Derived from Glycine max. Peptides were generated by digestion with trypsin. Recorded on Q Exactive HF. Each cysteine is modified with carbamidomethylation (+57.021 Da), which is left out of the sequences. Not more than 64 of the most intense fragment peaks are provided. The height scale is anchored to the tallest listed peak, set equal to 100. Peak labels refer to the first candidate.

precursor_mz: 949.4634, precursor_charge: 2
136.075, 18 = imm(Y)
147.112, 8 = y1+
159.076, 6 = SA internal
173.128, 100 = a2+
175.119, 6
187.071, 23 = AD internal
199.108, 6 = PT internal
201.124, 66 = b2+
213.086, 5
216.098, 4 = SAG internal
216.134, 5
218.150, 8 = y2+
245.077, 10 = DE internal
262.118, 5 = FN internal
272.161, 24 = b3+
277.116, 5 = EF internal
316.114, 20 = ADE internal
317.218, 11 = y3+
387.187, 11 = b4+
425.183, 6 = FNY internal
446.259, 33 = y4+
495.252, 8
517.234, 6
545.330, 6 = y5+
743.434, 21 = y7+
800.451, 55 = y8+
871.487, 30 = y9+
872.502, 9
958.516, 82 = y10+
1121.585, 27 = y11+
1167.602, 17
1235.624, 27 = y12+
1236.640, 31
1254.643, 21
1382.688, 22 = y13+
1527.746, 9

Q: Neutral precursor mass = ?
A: First m/z − 1.00728, then × 2: 1896.912 Da.

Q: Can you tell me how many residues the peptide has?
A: Residues: 18.

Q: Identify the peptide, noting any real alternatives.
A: TVADEFNYSAGPTVEVAK
ID confidence: 0.99

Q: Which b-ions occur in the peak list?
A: b2, b3 and b4.

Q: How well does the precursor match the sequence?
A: The calculated m/z equals 949.4625; accordingly, the error equals +0.9 ppm.

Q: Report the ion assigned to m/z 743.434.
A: The peak at m/z 743.434 belongs to y7+, i.e. the last 7 residues (PTVEVAK), charge 1+.